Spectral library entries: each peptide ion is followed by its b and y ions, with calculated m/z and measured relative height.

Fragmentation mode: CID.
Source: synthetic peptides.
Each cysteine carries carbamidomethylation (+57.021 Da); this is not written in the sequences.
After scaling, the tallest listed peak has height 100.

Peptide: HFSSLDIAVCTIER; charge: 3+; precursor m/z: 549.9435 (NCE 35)
175.12 (6) <y1>
186.59 (1) <b3++>
209.13 (1) <y3++>
230.10 (1) <b4++>
285.13 (3) <b2>
304.16 (13) <y2>
339.67 (8) <y5++>
344.16 (4) <b6++>
372.17 (3) <b3>
389.20 (20) <y6++>
400.70 (11) <b7++>
417.25 (7) <y3>
424.72 (6) <y7++>
436.22 (57) <b8++>
459.20 (8) <b4>
485.75 (100) <b9++>
518.29 (24) <y4>
538.77 (29) <y9++>
565.77 (9) <b10++>
572.28 (7) <b5>
595.32 (3) <y10++>
616.29 (10) <b11++>
638.83 (4) <y11++>
672.83 (18) <b12++>
678.32 (51) <y5>
682.35 (3) <y12++>
687.31 (15) <b6>
737.36 (21) <b13++>
755.88 (1) <y13++>
777.39 (23) <y6>
800.39 (12) <b7>
848.43 (6) <y7>
871.43 (28) <b8>
961.51 (1) <y8>
970.50 (11) <b9>
1130.53 (1) <b10>

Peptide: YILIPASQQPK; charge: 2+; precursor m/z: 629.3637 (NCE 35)
244.17 (1) <y2>
277.15 (9) <b2>
294.16 (1) <y5++>
372.22 (1) <y3>
378.21 (3) <y7++>
390.24 (29) <b3>
491.29 (2) <y9++>
500.28 (1) <y4>
503.32 (31) <b4>
587.31 (2) <y5>
600.38 (3) <b5>
658.35 (1) <y6>
671.41 (1) <b6>
755.40 (100) <y7>
758.44 (1) <b7>
868.49 (8) <y8>
886.50 (1) <b8>
981.57 (12) <y9>
1014.56 (2) <b9>
1094.66 (1) <y10>
1111.61 (1) <b10>

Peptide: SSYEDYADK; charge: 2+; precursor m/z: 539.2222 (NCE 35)
175.07 (13) <b2>
262.14 (5) <y2>
333.18 (4) <y3>
338.13 (4) <b3>
452.19 (71) <y7++>
467.18 (10) <b4>
495.71 (5) <y8++>
496.24 (13) <y4>
582.20 (6) <b5>
611.27 (25) <y5>
740.31 (46) <y6>
745.27 (2) <b6>
816.30 (5) <b7>
903.37 (100) <y7>
931.33 (5) <b8>
990.41 (2) <y8>

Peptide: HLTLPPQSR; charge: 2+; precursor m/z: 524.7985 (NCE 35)
175.12 (2) <y1>
233.14 (1) <b4++>
244.13 (1) <y4++>
251.15 (50) <b2>
262.15 (1) <y2>
292.66 (1) <y5++>
330.20 (1) <b6++>
349.20 (1) <y6++>
352.20 (7) <b3>
394.23 (1) <b7++>
399.73 (1) <y7++>
437.74 (3) <b8++>
456.27 (2) <y8++>
465.28 (18) <b4>
487.26 (4) <y4>
584.32 (54) <y5>
659.39 (1) <b6>
697.40 (21) <y6>
787.45 (2) <b7>
798.45 (100) <y7>
874.48 (2) <b8>
911.53 (11) <y8>

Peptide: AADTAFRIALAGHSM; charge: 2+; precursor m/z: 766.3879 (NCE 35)
237.09 (2) <y2>
258.11 (3) <b3>
359.16 (4) <b4>
367.19 (2) <b7++>
374.15 (15) <y3>
400.21 (2) <y8++>
430.19 (4) <b5>
431.17 (30) <y4>
459.25 (2) <b9++>
478.26 (8) <y9++>
502.21 (31) <y5>
551.31 (3) <b11++>
551.79 (3) <y10++>
577.26 (9) <b6>
587.31 (4) <y11++>
615.29 (35) <y6>
637.84 (54) <y12++>
648.35 (70) <b13++>
686.33 (23) <y7>
691.86 (100) <b14++>
695.35 (20) <y13++>
730.87 (14) <y14++>
733.36 (35) <b7>
799.41 (9) <y8>
846.45 (19) <b8>
917.48 (58) <b9>
955.51 (12) <y9>
1030.57 (81) <b10>
1101.61 (97) <b11>
1102.58 (75) <y10>
1158.63 (64) <b12>
1173.62 (8) <y11>
1274.67 (1) <y12>
1295.69 (5) <b13>
1389.69 (1) <y13>

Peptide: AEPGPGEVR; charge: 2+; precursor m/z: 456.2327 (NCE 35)
175.12 (1) <y1>
201.09 (3) <b2>
274.19 (1) <y2>
279.16 (1) <y5++>
298.14 (1) <b3>
307.67 (1) <y6++>
355.16 (1) <b4>
356.19 (100) <y7++>
420.71 (1) <y8++>
557.30 (1) <y5>
614.33 (1) <y6>
638.28 (1) <b7>
711.38 (9) <y7>
737.35 (1) <b8>

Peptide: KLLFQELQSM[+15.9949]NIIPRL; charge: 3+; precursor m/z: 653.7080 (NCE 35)
193.13 (1) <y3++>
242.19 (1) <b2>
249.67 (1) <y4++>
288.20 (2) <y2>
306.22 (1) <y5++>
355.27 (3) <b3>
363.24 (1) <y6++>
380.22 (1) <b6++>
385.26 (75) <y3>
436.75 (5) <y7++>
436.77 (5) <b7++>
480.27 (10) <y8++>
498.34 (73) <y4>
500.79 (5) <b8++>
502.34 (6) <b4>
544.30 (5) <y9++>
544.31 (5) <b9++>
600.84 (5) <y10++>
611.42 (11) <y5>
617.83 (4) <b10++>
630.40 (5) <b5>
665.36 (2) <y11++>
674.85 (17) <b11++>
725.47 (17) <y6>
729.39 (4) <y12++>
731.39 (100) <b12++>
759.44 (6) <b6>
787.93 (60) <b13++>
802.93 (5) <y13++>
836.46 (3) <b14++>
859.47 (2) <y14++>
872.50 (13) <y7>
872.52 (13) <b7>
914.51 (2) <b15++>
916.01 (2) <y15++>
959.53 (6) <y8>
1000.58 (11) <b8>
1087.59 (3) <y9>
1087.61 (3) <b9>
1200.68 (1) <y10>
1234.65 (1) <b10>
1329.72 (1) <y11>
1348.69 (1) <b11>
1457.78 (1) <y12>
1461.78 (1) <b12>